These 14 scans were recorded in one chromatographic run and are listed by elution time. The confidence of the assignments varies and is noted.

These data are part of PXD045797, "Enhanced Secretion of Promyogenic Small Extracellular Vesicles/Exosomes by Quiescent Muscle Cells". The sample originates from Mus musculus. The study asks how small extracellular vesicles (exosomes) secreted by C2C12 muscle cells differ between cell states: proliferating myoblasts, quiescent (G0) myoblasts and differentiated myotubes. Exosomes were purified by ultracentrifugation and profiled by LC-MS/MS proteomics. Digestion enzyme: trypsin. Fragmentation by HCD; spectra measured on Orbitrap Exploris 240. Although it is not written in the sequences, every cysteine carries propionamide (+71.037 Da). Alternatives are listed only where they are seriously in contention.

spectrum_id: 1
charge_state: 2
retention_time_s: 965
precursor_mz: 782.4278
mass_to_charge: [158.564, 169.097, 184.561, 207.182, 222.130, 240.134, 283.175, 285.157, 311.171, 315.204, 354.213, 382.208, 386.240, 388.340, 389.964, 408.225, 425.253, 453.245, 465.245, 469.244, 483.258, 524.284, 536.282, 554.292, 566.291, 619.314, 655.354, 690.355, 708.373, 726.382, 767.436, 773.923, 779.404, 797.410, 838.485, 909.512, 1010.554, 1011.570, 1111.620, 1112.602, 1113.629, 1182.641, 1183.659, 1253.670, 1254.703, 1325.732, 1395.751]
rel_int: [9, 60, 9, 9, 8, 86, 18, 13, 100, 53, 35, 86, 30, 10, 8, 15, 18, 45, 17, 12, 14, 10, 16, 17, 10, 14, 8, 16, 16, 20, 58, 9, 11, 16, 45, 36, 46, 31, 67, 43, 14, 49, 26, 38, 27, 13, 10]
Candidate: APAAPANTLAIVPDSR
Match confidence: probable
Modifications: none
Measured neutral mass: 1562.841 Da
Interpreted peaks: y_12 = 1253.670; y_14 = 1395.751; b_2 = 169.097; b_3 = 240.134; b_4 = 311.171; b_5 = 408.225; a_4 = 283.175; precursor-NH3(2+) = 773.923

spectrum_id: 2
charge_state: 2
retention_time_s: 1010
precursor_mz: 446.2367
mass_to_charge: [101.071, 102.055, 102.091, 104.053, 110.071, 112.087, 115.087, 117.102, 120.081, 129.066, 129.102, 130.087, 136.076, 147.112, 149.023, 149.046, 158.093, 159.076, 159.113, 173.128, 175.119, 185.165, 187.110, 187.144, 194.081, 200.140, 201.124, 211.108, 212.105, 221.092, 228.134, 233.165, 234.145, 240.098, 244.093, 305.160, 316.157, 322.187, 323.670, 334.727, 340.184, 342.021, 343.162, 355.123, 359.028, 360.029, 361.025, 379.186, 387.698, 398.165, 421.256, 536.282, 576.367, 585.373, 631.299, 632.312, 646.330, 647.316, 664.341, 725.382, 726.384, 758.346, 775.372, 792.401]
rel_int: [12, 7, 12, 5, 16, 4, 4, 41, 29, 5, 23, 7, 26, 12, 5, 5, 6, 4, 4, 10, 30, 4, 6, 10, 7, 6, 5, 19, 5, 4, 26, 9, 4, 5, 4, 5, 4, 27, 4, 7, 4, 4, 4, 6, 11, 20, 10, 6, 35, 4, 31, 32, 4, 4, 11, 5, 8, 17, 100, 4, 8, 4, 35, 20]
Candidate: VQQDVFR
Match confidence: secure
Modifications: none
Measured neutral mass: 890.459 Da
Interpreted peaks: y_1 = 175.119; y_2 = 322.187; y_3 = 421.256; y_4 = 536.282; y_5 = 664.341; y_6 = 792.401; b_2 = 228.134; y_1-NH3 = 158.093; y_2-NH3 = 305.160; y_5-H2O = 646.330; y_5-NH3 = 647.316; y_5-H2O(2+) = 323.670; y_6-NH3 = 775.372; y_6-H2O(2+) = 387.698; b_2-NH3 = 211.108; a_2 = 200.140; int(QD) = 244.093; int(QDV) = 343.162; imm Q = 101.071; imm R-NH3 = 112.087; imm F = 120.081

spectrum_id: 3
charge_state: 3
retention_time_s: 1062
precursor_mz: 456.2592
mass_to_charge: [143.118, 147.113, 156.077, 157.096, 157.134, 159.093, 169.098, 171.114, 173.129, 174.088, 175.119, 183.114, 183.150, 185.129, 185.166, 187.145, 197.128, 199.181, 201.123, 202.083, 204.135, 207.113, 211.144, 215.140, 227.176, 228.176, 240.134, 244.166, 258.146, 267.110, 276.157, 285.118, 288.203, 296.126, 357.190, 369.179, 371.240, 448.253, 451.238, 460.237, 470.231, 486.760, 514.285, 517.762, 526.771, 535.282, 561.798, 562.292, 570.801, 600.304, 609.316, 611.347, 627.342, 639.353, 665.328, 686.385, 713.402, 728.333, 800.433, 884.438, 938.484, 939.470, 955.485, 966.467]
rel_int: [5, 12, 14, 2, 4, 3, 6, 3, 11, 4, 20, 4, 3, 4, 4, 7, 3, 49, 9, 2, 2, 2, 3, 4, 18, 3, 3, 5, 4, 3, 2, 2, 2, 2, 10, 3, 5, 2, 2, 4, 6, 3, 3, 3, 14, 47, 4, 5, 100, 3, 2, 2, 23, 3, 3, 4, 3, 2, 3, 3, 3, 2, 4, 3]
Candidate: IIAPANMERPVR
Match confidence: secure
Modifications: none
Measured neutral mass: 1365.756 Da
Interpreted peaks: y_1 = 175.119; y_3 = 371.240; y_7(2+) = 451.238; y_8(2+) = 486.760; y_9(2+) = 535.282; y_9(3+) = 357.190; y_10(2+) = 570.801; y_11(2+) = 627.342; b_2 = 227.176; y_5-NH3 = 639.353; y_7-NH3 = 884.438; y_8-NH3 = 955.485; y_9-NH3(2+) = 526.771; y_10-H2O(2+) = 561.798; y_10-NH3(2+) = 562.292; a_2 = 199.181; int(IA-CO) = 157.134; int(AP) = 169.098; int(IA) = 185.129; int(PV) = 197.128; int(APA) = 240.134

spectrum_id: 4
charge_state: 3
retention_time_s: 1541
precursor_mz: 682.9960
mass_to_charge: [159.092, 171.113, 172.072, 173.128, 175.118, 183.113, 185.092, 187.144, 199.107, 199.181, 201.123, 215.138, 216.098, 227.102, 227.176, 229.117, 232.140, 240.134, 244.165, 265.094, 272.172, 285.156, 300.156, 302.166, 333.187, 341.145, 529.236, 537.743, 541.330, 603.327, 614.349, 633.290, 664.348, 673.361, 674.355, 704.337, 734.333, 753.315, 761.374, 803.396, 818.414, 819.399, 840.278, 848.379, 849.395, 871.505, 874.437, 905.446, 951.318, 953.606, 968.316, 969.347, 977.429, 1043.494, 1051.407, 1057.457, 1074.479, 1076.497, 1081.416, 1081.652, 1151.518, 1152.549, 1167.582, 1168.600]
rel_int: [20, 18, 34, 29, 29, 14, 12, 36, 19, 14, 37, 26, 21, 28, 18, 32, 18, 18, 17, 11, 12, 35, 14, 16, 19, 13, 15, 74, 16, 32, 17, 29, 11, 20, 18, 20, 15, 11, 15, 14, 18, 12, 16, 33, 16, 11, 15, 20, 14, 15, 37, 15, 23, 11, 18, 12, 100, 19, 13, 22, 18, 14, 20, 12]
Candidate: LSGISMDVAVPENTGQDSAR
Match confidence: secure
Modifications: none
Measured neutral mass: 2045.966 Da
Interpreted peaks: y_1 = 175.118; y_3 = 333.187; y_6 = 633.290; y_7 = 734.333; y_8 = 848.379; y_9 = 977.429; y_10 = 1074.479; y_10(2+) = 537.743; b_2 = 201.123; b_7 = 704.337; b_8 = 803.396; b_9 = 874.437; y_4-NH3(2+) = 216.098; y_10-NH3 = 1057.457; y_10-NH3(2+) = 529.236; b_2-H2O = 183.113; b_3-H2O = 240.134; a_2 = 173.128; int(PEN) = 341.145

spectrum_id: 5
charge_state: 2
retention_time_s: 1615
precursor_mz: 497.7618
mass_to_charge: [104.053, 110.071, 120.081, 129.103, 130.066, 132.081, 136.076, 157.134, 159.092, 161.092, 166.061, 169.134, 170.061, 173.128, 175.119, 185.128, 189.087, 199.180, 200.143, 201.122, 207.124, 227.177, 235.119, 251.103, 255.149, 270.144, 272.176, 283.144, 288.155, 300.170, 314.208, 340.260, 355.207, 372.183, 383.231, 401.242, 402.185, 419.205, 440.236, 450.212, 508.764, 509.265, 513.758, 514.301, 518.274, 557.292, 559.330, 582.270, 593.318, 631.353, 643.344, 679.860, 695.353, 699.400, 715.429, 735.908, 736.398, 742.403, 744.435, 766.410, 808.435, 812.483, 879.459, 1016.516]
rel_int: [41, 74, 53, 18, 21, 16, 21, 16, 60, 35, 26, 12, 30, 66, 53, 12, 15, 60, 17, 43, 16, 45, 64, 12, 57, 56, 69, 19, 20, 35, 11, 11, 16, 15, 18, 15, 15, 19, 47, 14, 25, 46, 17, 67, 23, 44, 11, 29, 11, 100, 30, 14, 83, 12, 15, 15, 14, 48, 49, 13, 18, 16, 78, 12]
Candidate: WLLYPM[+15.9949]R
Match confidence: secure
Modifications: oxidation on M6
Measured neutral mass: 993.509 Da
Interpreted peaks: y_1 = 175.119; y_3 = 419.205; y_4 = 582.270; y_5 = 695.353; y_6 = 808.435; b_2 = 300.170; y_3-CH4SO = 355.207; y_3-NH3 = 402.185; y_4-CH4SO = 518.274; y_5-CH4SO = 631.353; y_6-CH4SO = 744.435; a_2 = 272.176; imm M = 104.053; imm Y = 136.076; imm W = 159.092
Probable co-eluting peptide: LSSLIILMPHHVEPLER (4+), giving b_2 = 201.122; b_3 = 288.155; y_4 = 514.301; y_5 = 643.344; y_6 = 742.403

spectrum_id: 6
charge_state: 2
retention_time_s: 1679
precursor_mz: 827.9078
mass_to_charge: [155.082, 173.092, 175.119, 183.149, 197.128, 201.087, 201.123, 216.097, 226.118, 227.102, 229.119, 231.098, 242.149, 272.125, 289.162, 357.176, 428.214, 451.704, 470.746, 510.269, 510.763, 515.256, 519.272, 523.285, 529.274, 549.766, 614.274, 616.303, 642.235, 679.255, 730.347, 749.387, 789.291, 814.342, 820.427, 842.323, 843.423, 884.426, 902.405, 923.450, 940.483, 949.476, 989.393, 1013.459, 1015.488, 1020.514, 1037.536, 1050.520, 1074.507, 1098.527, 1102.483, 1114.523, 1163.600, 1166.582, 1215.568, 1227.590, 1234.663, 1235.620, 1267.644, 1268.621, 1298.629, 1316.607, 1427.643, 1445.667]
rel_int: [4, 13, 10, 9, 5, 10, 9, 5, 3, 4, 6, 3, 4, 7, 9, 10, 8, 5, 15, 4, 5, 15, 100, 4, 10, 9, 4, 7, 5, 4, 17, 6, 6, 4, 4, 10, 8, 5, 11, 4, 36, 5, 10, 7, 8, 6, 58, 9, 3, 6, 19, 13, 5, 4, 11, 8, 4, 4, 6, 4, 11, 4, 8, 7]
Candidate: DLQALTEAM[+15.9949]YTNLR
Match confidence: probable
Modifications: oxidation on M9
Measured neutral mass: 1653.801 Da
Interpreted peaks: y_1 = 175.119; y_7 = 884.426; y_8 = 1013.459; y_9 = 1114.523; y_10 = 1227.590; y_11 = 1298.629; b_2 = 229.119; b_3 = 357.176; b_4 = 428.214; y_6-CH4SO = 749.387; y_7-CH4SO = 820.427; y_8-CH4SO = 949.476; y_9-CH4SO = 1050.520; y_10-CH4SO = 1163.600; b_5-H2O = 523.285; a_2 = 201.123

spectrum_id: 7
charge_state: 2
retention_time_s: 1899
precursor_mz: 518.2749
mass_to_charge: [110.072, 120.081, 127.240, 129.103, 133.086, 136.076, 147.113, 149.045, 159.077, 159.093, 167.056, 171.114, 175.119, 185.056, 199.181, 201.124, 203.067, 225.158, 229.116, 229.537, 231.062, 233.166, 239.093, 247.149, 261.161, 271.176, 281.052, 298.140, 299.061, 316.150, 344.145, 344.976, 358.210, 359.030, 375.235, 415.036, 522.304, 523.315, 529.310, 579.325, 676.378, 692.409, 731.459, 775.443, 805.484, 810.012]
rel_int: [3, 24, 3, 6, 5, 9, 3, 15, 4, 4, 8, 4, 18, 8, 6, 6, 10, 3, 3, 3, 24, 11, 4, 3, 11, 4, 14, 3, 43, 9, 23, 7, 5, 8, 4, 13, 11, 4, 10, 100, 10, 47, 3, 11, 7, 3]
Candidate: DDLLGFSLR
Match confidence: secure
Modifications: none
Measured neutral mass: 1034.535 Da
Interpreted peaks: y_1 = 175.119; y_3 = 375.235; y_4 = 522.304; y_5 = 579.325; y_6 = 692.409; b_2 = 231.062; b_3 = 344.145; y_2-NH3 = 271.176; y_3-NH3 = 358.210; a_2 = 203.067; a_3 = 316.150; int(LG) = 171.114; int(SL) = 201.124; int(DL) = 229.116; imm F = 120.081

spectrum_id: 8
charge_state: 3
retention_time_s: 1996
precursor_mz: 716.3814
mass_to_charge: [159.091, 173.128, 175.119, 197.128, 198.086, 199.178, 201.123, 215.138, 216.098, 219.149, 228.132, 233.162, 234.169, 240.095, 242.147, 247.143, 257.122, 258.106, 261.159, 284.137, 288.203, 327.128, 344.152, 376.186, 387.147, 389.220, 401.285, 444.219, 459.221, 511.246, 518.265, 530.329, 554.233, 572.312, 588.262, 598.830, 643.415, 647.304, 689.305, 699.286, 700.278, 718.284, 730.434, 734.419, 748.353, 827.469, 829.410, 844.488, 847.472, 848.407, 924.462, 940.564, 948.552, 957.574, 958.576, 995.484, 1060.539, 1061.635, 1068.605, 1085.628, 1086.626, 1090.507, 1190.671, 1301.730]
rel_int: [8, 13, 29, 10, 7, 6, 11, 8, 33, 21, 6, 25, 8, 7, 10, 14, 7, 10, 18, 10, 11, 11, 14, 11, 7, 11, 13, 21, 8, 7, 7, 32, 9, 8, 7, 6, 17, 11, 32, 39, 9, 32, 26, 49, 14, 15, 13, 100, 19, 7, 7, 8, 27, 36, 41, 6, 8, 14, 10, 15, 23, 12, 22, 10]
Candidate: FLQEETVSQQINSIELLR
Match confidence: secure
Modifications: none
Measured neutral mass: 2146.122 Da
Interpreted peaks: y_1 = 175.119; y_2 = 288.203; y_3 = 401.285; y_4 = 530.329; y_5 = 643.415; y_6 = 730.434; y_7 = 844.488; y_8 = 957.574; y_9 = 1085.628; b_2 = 261.159; b_3 = 389.220; b_4 = 518.265; b_5 = 647.304; b_6 = 748.353; y_7-NH3 = 827.469; y_9-NH3 = 1068.605; y_10-NH3(2+) = 598.830; b_7-H2O = 829.410; a_2 = 233.162; y_8 M+1 = 958.576

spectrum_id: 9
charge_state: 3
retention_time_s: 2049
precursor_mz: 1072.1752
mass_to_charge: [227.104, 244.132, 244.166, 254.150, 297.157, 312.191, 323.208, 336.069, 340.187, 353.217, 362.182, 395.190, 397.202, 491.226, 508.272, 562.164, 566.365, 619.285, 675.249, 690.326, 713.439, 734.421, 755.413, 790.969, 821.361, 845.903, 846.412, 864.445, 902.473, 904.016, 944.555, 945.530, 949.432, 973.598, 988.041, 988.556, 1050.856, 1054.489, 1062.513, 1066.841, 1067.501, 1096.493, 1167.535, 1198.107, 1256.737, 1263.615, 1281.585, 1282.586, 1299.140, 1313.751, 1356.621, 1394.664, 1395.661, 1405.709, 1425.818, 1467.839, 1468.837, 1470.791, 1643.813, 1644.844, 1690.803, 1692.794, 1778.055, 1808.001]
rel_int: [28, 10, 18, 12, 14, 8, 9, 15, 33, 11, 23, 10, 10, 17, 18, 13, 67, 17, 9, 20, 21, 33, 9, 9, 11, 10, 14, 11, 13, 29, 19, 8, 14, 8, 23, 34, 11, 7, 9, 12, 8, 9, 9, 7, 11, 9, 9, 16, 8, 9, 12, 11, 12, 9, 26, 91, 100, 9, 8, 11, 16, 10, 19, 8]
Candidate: [-17.0265]-QLHEQAMQFGQLLTHLDTTQQM[+15.9949]MASSLK
Match confidence: uncertain
Not ruled out: [-17.0265]-QLHEQAMQFGQLLTHLDTTQQMM[+15.9949]ASSLK (uncertain)
Localization is not certain.
Measured neutral mass: 3213.504 Da
Interpreted peaks for the leading candidate: y_12 = 1356.621; b_3 = 362.182; b_4 = 491.226; b_5 = 619.285; b_6 = 690.326; b_7 = 821.361; b_8 = 949.432; b_9 = 1096.493; b_11 = 1281.585; b_12 = 1394.664; y_13-CH4SO = 1405.709; y_15-CH4SO = 1643.813; y_15-NH3 = 1690.803; y_15-NH3(2+) = 845.903; precursor-CH4SO(3+) = 1050.856; y_15-NH3(2+) M+1 = 846.412; b_12 M+1 = 1395.661

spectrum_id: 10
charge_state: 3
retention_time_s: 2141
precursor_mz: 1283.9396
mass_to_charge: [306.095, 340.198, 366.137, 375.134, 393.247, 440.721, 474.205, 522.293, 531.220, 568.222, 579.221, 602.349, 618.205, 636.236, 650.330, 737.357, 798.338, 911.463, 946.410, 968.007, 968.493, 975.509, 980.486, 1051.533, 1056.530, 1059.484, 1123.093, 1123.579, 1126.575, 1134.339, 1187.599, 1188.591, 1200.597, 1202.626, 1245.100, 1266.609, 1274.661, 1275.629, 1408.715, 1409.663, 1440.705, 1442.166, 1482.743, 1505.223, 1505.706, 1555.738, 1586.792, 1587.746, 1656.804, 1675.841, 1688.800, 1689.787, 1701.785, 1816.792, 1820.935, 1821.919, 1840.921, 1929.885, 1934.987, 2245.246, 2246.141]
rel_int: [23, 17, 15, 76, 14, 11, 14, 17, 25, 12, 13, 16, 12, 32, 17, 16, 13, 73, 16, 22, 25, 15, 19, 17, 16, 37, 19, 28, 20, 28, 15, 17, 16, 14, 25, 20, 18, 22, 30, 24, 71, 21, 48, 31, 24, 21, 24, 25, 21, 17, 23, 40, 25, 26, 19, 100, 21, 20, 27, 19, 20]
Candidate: MNEVGFYEPFM[+15.9949]DEPNVIPNKPYTEEELVEFVK
Match confidence: probable
Modifications: oxidation on M11
Measured neutral mass: 3848.797 Da
Interpreted peaks: y_3 = 393.247; y_4 = 522.293; y_12 = 1482.743; y_15 = 1821.919; y_15(2+) = 911.463; y_16 = 1934.987; y_16(2+) = 968.007; y_19(2+) = 1123.093; y_20(2+) = 1187.599; y_24(2+) = 1440.705; y_25(2+) = 1505.223; y_28(2+) = 1688.800; b_3 = 375.134; b_4 = 474.205; b_5 = 531.220; y_8-NH3 = 975.509; y_28-CH4SO(2+) = 1656.804; int(PNK) = 340.198; int(PFM[+15.9949]DE) = 636.236

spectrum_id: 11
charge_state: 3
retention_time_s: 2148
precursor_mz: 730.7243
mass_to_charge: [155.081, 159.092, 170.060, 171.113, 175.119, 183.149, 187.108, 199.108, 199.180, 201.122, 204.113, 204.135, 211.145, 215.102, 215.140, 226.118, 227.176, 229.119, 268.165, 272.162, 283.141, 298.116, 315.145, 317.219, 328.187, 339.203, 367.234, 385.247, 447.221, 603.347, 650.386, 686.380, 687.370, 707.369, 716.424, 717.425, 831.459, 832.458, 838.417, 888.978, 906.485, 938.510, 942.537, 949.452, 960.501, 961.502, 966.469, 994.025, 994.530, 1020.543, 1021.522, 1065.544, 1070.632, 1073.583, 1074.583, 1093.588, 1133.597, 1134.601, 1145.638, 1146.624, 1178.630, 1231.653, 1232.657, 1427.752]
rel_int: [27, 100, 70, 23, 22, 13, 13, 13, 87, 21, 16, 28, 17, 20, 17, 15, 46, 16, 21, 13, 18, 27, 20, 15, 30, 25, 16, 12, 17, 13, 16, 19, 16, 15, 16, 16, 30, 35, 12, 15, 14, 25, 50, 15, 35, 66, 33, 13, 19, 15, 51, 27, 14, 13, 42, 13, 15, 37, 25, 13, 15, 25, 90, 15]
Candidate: WQVDLDSLYKPTWQLLGK
Match confidence: probable
Modifications: none
Measured neutral mass: 2189.151 Da
Interpreted peaks: y_2 = 204.135; y_3 = 317.219; y_8 = 942.537; y_9 = 1070.632; y_14(2+) = 831.459; y_15(2+) = 888.978; y_16(2+) = 938.510; b_2 = 315.145; b_16(2+) = 994.025; y_2-NH3 = 187.108; b_2-NH3 = 298.116; int(VDL) = 328.187; imm W = 159.092; b_16(2+) M+1 = 994.530
Probable co-eluting peptide: LLSALEDLEVLSR (2+), giving y_1 = 175.119; b_2 = 227.176; b_4 = 385.247; y_5 = 603.347; y_6 = 716.424; y_8 = 960.501; y_9 = 1073.583; y_11 = 1231.653

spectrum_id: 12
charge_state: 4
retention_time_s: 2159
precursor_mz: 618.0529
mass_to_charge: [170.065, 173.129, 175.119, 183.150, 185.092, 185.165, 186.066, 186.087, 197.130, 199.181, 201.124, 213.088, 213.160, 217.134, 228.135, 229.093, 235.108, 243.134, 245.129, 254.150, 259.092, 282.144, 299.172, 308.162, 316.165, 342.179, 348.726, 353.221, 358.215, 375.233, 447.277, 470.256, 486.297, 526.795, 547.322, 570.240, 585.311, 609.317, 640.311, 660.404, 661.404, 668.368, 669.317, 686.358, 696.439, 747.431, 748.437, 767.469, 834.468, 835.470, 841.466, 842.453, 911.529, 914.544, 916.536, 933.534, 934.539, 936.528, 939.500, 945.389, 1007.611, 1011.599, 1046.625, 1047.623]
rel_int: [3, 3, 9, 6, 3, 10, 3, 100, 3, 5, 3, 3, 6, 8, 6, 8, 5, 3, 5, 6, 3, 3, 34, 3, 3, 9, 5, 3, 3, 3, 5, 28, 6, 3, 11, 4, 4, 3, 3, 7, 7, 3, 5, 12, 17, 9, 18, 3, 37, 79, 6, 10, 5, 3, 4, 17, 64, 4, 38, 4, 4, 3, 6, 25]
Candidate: ETIEDVEEMLNNLPGVTSVHSR
Match confidence: probable
Modifications: none
Measured neutral mass: 2468.182 Da
Interpreted peaks: y_1 = 175.119; y_5 = 585.311; y_6 = 686.358; y_8 = 842.453; y_9 = 939.500; y_9(2+) = 470.256; y_10(2+) = 526.795; b_2-H2O = 213.088; b_5-H2O = 570.240

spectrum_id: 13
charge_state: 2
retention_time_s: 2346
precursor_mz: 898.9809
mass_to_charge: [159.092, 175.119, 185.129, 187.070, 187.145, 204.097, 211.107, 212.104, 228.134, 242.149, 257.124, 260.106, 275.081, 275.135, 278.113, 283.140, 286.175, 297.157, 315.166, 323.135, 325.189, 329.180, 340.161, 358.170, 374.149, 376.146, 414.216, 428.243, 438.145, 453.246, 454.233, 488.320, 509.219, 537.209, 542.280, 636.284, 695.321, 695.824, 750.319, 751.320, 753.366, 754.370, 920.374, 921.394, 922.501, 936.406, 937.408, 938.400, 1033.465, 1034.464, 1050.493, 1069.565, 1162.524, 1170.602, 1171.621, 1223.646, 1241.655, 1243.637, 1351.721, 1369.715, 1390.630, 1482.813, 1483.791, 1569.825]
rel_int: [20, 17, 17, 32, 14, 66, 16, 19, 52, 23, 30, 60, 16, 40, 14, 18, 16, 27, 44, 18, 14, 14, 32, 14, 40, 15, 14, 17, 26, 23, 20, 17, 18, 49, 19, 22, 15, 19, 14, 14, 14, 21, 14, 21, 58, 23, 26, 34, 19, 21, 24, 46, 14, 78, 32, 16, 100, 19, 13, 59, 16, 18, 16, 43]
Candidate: VQSLQATFGTFESLLR
Match confidence: secure
Modifications: none
Measured neutral mass: 1795.947 Da
Interpreted peaks: y_1 = 175.119; y_4 = 488.320; y_8 = 922.501; y_9 = 1069.565; y_10 = 1170.602; y_11 = 1241.655; y_12 = 1369.715; y_13 = 1482.813; y_14 = 1569.825; b_2 = 228.134; b_3 = 315.166; b_4 = 428.243; y_8-NH3(2+) = 453.246; y_11-H2O = 1223.646; b_2-NH3 = 211.107; b_3-H2O = 297.157; int(QSL) = 329.180

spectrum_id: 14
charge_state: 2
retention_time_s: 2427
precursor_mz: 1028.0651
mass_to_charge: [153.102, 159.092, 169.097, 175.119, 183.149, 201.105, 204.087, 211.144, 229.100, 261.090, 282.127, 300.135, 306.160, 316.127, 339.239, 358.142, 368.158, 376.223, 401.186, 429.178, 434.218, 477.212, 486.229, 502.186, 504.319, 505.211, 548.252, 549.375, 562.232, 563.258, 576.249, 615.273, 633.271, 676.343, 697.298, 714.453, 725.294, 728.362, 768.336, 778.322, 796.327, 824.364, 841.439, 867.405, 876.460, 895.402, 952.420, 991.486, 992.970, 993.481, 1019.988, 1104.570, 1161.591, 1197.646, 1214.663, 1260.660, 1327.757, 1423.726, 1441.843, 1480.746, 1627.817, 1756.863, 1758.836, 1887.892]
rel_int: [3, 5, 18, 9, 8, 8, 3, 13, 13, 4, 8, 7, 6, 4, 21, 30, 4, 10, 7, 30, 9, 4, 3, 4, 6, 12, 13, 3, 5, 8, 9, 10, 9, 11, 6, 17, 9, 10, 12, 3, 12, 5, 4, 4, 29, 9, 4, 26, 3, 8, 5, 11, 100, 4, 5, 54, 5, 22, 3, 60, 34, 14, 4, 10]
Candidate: IGEWELIQESGVPLKPLF
Match confidence: probable
Modifications: none
Measured neutral mass: 2054.116 Da
Interpreted peaks: y_3 = 376.223; y_4 = 504.319; y_6 = 714.453; y_11 = 1214.663; y_12 = 1327.757; b_4 = 486.229; b_5 = 615.273; b_6 = 728.362; b_7 = 841.439; y_11-NH3 = 1197.646; b_2-H2O = 153.102; imm W = 159.092
Probable co-eluting peptide: APMEFGYVGIDSILEQMR (2+), giving b_2 = 169.097; y_1 = 175.119; b_3 = 300.135; y_2 = 306.160; b_4 = 429.178; y_3 = 434.218; y_4 = 563.258; b_5 = 576.249; b_6 = 633.271; y_5 = 676.343; b_7 = 796.327; y_7 = 876.460; b_8 = 895.402; b_9 = 952.420; y_8 = 991.486; y_9 = 1104.570; y_10 = 1161.591; y_11 = 1260.660; y_12 = 1423.726; y_13 = 1480.746; y_14 = 1627.817; y_16 = 1887.892